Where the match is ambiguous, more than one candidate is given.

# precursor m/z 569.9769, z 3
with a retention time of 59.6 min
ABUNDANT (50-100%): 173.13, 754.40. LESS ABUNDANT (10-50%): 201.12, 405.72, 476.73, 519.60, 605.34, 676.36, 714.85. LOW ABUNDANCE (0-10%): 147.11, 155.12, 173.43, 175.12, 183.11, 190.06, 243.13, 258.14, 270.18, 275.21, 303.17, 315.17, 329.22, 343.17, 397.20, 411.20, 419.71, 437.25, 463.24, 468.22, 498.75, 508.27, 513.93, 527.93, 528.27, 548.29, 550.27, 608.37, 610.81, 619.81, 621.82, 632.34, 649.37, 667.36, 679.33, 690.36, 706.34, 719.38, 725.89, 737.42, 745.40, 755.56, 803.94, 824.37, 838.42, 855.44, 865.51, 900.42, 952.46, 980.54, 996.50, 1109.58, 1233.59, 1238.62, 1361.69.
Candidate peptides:
1) TVGVIEEDKEYGIKK - confident
Mods: none
Molecular formula: C76H126N18O26
Calculated monoisotopic mass: 1706.9091 Da
Intensity explained: 54%
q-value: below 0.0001
Order not fixed by the main ion series: Y11-I13
Peak assignments:
147.11	y1
173.13	a2
183.11	b2-H2O
201.12	b2
243.13	int IE
258.14	b3
270.18	int GVI
275.21	y2
608.37	y5
610.81	y10-H2O^2+
619.81	y10^2+
676.36	y11^2+
725.89	y12^2+
737.42	y6
745.40	y13-H2O^2+
754.40	y13^2+
803.94	y14^2+
865.51	y7
980.54	y8
1109.58	y9
1238.62	y10

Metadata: Conditions of this sample: material: cell lysate; treatment: vehicle (DMSO); time: 4 h. The sample was digested using trypsin. Note that the instrument was Orbitrap Fusion.